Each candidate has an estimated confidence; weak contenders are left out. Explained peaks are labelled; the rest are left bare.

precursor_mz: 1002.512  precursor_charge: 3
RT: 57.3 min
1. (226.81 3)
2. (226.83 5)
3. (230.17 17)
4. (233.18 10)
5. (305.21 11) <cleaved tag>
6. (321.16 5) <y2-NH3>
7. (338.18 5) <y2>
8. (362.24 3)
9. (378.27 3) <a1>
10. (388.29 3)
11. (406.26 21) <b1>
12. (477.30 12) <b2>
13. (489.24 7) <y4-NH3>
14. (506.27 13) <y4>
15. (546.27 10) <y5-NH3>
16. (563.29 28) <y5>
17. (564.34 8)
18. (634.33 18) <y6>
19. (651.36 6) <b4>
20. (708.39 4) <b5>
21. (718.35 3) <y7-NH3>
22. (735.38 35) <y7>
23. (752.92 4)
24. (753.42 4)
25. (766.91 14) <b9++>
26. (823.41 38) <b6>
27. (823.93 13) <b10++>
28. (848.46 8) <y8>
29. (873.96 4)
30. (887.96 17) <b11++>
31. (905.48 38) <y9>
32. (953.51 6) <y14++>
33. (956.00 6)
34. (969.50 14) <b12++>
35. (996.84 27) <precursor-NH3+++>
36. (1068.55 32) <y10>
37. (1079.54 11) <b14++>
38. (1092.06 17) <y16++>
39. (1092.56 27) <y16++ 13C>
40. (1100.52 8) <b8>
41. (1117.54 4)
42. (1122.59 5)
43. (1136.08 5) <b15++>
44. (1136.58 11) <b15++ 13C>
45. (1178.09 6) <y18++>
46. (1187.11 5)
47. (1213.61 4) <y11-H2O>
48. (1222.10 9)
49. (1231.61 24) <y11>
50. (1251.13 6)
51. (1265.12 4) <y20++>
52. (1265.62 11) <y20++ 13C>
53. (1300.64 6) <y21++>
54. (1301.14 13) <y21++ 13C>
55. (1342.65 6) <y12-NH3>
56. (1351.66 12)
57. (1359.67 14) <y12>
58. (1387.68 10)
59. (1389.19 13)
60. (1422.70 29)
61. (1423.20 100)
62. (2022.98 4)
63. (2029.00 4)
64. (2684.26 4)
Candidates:
- (tmtpro)-TASSGDYNK(tmtpro)NQYYGITAGPAYR: 99%
Chemical formula: C121[13C]14H203N31[15N]4O42; Theoretical neutral mass: 3004.5176 Da; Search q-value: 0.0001; Precursor neutral mass: 3004.514 Da

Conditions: The peptides result from digestion with trypsin. Instrument of acquisition: Orbitrap Fusion Lumos.